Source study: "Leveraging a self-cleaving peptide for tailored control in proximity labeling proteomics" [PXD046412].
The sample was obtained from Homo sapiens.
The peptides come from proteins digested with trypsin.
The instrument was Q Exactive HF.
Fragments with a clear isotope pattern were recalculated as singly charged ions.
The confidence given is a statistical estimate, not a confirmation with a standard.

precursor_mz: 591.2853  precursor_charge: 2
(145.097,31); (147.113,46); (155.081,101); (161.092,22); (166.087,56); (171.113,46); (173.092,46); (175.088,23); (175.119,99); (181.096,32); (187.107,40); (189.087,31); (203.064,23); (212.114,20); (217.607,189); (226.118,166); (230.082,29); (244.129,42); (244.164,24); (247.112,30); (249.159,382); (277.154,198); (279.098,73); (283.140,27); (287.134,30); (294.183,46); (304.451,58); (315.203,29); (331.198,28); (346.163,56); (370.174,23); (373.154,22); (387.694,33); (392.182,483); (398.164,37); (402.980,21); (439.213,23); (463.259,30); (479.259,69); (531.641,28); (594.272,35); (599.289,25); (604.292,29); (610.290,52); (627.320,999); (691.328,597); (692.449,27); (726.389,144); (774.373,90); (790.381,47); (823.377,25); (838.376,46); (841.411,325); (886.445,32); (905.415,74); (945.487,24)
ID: LYDVPANSM[Oxidation]R
How sure: almost certain
PTMs: oxidation on M9 | Molecular formula: C50H80N14O17S | Precursor error: +1.2 ppm | Bonds covered: 5 of 9 | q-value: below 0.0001 | Protein's organism: Homo sapiens | Observed mass: 1180.556 Da
What each peak is:
175.119 y1+
594.272 y5+
691.328 y6+
346.163 y6++
790.381 y7+
905.415 y8+
277.154 b2+
392.182 b3+
627.320 y6-CH4SO+
726.389 y7-CH4SO+
841.411 y8-CH4SO+
249.159 a2+
283.140 int PAN
370.174 int PANS